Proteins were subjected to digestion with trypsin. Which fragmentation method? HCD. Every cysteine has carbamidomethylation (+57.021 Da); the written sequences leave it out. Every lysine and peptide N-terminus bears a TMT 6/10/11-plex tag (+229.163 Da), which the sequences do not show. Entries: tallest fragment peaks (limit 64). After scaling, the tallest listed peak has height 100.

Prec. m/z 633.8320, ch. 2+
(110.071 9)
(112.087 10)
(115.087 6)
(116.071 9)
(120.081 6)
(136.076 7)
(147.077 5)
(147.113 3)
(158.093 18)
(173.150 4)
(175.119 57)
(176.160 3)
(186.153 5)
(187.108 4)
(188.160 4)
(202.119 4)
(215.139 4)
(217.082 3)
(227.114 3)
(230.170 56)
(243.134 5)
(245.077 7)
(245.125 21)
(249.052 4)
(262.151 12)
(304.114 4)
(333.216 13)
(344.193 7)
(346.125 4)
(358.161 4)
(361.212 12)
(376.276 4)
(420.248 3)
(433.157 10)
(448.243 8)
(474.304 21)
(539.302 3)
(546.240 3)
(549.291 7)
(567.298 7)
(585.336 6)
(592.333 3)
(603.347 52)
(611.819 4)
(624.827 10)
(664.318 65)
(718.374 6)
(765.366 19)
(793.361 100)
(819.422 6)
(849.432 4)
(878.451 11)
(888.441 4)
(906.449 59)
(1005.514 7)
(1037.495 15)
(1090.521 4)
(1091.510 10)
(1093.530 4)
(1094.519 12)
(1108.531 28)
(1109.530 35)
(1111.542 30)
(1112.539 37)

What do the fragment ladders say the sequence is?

Taking the precursor at m/z 633.8320 with its charge of 2+, we get a neutral mass of 1265.649 Da.

For the y series, read from the C-terminus and start from water plus a proton (19.018):
y1 175.119: +156.101 = R
y2 262.151: +87.032 = S
y4 474.304: +212.153 = perhaps L/I + V (order unknown)
y5 603.347: +129.043 = E
y6 718.374: +115.027 = D
y7 819.422: +101.048 = T
End of the y ladder to MH+: 447.23 = perhaps A + M(+15.99), or M + S, after taking off the terminal +229.16 (order unknown)

Series: b; read from: N-terminus; start: a proton (1.007):
b1 361.212: +360.205 = M with the terminal +229.16
b2 448.243: +87.031 = S
b3 549.291: +101.048 = T
b4 664.318: +115.027 = D
b5 793.361: +129.043 = E
b6 906.449: +113.088 = L/I
b7 1005.514: +99.065 = V
Gap between the last b ion and the whole peptide (MH+, less water): 243.13 = perhaps R + S (order unknown)

The sequence assigned to this spectrum is MSTDEIVSR, and its computed mass is 1265.649 Da. The masses do not tell L from I, so that choice is not read from the ladders.

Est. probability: 99%
Interpreted peaks: b5 = 793.361 | b4 = 664.318 | b6 = 906.449 | y1 = 175.119 | cleaved tag = 230.170 | y5 = 603.347 | y2-17 = 245.125 | y4 = 474.304 | a5 = 765.366 | y1-17 = 158.093 | a1 = 333.216 | y2 = 262.151 | b1 = 361.212 | a6 = 878.451 | imm(R-17) = 112.087 | int STDE = 433.157 | prec-18^2 = 624.827 | b2 = 448.243 | int DE = 245.077 | b7 = 1005.514 | b3 = 549.291 | y3-17 = 344.193 | y5-18 = 585.336 | y7 = 819.422 | y6 = 718.374 | int EI = 243.134 | b6-18 = 888.441 | int TDE = 346.125 | int VS = 187.108 | int DEI = 358.161 | int EI-28 = 215.139 | int STD = 304.114 | int TD = 217.082 | a2 = 420.248